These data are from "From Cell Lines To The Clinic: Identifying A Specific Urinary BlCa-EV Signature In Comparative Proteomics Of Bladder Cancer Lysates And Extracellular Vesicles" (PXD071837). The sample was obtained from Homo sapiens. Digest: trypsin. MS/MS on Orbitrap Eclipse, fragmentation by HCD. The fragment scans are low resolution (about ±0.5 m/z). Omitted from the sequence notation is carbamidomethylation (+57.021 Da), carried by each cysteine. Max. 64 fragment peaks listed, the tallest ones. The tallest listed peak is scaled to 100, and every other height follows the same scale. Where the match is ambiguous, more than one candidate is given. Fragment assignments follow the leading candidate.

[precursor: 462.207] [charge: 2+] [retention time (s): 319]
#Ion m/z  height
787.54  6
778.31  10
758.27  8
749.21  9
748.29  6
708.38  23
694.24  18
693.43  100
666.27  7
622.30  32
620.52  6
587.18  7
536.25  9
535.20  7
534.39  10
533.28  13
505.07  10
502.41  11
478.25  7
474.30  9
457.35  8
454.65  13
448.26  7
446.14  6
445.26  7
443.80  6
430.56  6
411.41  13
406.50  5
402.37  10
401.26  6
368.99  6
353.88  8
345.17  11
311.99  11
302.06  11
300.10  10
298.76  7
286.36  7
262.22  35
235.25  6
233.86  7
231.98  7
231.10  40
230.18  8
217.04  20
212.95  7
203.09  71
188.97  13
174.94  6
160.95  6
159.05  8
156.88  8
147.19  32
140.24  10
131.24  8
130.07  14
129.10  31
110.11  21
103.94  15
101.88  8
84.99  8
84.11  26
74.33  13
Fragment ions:
| m/z | ion |
|---|---|
| 262.22 | y2 +SR |
| 478.25 | y4 +SE |
| 622.30 | y6 +SG |
| 693.43 | y7 +A |
| 231.10 | b2 +TE |
| 302.06 | b3 +A |
| 533.28 | b6 +SGS |
| 749.21 | b8 +ES |
| 203.09 | a2 |
| 694.24 | y7 isotope |
Possible peptides: {"TEASGSESR": "near certain"}
PTMs: none
Calculated monoisotopic mass: 922.3992 Da
Taxon: Homo sapiens
Measured neutral mass: 922.399 Da